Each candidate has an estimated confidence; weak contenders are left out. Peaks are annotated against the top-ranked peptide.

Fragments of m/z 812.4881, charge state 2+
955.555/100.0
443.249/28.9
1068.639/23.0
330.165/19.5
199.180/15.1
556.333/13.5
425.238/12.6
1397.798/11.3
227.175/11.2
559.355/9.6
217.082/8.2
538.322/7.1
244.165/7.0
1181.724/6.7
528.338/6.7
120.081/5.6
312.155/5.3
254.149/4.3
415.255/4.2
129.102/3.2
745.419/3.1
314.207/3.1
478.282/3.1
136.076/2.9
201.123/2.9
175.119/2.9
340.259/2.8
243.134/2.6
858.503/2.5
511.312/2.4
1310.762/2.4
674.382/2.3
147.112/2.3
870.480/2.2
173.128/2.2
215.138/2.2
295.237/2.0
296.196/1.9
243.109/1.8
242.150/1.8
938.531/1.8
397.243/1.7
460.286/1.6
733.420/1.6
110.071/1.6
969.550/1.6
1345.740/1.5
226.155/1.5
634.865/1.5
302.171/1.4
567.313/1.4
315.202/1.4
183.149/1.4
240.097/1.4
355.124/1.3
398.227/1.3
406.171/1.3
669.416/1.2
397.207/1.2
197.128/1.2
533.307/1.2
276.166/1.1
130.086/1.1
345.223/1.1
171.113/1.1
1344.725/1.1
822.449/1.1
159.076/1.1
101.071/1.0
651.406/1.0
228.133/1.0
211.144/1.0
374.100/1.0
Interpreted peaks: 175.119 (y1 +R), 276.166 (y2 +T), 460.286 (y4 +AI), 559.355 (y5 +V), 674.382 (y6 +D), 745.419 (y7 +A), 858.503 (y8 +L), 955.555 (y9 +P), 478.282 (y9^2), 1068.639 (y10 +I), 1181.724 (y11 +I), 1310.762 (y12 +E), 1397.798 (y13 +S), 227.175 (b2 +LI), 314.207 (b3 +S), 443.249 (b4 +E), 556.333 (b5 +I), 669.416 (b6 +I), 938.531 (y9-NH3), 296.196 (b3-H2O), 425.238 (b4-H2O), 538.322 (b5-H2O), 651.406 (b6-H2O), 199.180 (a2), 415.255 (a4), 528.338 (a5), 171.113 (int(VA)), 173.128 (int(IS-CO)), 183.149 (int(IP-CO)), 197.128 (int(IT-H2O)), 201.123 (int(IS)), 211.144 (int(IP)), 215.138 (int(IT)), 217.082 (int(SE)), 243.134 (int(EI)), 312.155 (int(ISE-H2O)), 330.165 (int(ISE)), 397.207 (int(PLAD)), 567.313 (int(PLADVA))
Likeliest peptide: LISEIIPLADVAITR
How sure: 99%
Molecular formula: C74H130N18O22; Explained intensity: 83%; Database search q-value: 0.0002; Order taken from the database: A12-I13

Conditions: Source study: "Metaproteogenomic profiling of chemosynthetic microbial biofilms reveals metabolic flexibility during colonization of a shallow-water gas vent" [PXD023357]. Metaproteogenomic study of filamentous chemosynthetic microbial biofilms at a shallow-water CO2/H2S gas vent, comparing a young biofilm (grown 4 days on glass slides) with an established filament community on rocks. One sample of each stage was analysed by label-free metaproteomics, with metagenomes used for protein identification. The digesting enzyme was trypsin.